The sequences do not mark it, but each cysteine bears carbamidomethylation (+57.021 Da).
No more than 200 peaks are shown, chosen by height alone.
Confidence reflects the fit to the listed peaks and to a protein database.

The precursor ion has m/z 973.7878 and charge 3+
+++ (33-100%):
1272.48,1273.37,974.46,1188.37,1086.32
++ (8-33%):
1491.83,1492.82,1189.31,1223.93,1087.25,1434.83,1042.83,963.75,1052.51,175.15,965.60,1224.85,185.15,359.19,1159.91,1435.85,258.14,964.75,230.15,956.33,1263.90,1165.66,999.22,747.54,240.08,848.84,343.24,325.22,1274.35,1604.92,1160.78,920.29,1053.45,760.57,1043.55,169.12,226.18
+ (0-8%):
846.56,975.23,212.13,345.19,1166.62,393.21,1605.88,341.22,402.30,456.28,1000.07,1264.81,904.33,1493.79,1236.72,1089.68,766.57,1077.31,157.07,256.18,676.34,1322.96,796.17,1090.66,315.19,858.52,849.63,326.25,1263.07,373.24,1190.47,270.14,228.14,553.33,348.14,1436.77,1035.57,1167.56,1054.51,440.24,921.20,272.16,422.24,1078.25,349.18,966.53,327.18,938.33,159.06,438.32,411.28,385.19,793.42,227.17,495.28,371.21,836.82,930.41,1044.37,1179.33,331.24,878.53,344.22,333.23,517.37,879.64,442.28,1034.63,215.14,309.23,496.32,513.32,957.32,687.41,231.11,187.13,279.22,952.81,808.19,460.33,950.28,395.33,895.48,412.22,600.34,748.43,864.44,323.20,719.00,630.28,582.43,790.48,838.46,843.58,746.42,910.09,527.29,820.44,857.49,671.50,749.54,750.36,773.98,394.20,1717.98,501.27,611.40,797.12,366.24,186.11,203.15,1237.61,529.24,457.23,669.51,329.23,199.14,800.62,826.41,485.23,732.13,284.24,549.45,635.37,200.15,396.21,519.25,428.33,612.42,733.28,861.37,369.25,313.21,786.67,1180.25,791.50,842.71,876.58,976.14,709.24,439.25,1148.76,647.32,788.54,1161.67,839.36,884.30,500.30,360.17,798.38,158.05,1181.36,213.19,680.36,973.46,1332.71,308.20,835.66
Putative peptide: SSTTPAGFSSASFTAGLGEENERLESMR
ID confidence: very strong, 99%
PTMs: none
Share of listed intensity explained: 25%
Cleavages seen: 11 of 27
From protein: Uncharacterized protein (Tb10.70.6640, Q38C99)
Protein positions: 11-38
Taxon: Trypanosoma brucei
Order taken from the database: S1-T4, S12-A15, G16-R23, L24-E25, S26-R28
Peak labels:
y1 or b2 175.15
b3-H2O 258.14
b4-H2O 359.19
b4-H2O iso1 360.17
y3 393.21
y5 635.37
y13²⁺ 760.57
y24³⁺ 848.84
y16²⁺ or y7 920.29
y17²⁺ 963.75
y18²⁺ 999.22
y19²⁺ 1042.83
y20²⁺ 1086.32
y21²⁺ 1159.91
y22²⁺ 1188.37
y23²⁺ 1223.93
b25²⁺ or y24-NH3²⁺ 1263.90
y24²⁺ 1272.48

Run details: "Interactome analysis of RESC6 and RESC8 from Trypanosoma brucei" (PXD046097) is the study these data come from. The sample is from Trypanosoma brucei. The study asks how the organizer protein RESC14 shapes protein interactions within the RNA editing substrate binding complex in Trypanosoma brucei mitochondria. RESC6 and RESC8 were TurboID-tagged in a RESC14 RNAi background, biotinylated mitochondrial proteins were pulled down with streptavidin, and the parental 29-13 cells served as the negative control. Sample details: strain: procyclic form 29-13; material: mitochondrial extract; extract: streptavidin pulldown of biotinylated proteins; genotype: RESC8-TurboID, RESC14 RNAi. Cleavage enzyme: trypsin. MS2 spectra: HCD, acquired on Orbitrap Fusion Lumos. MS2 resolution: low (0.5 m/z tolerance).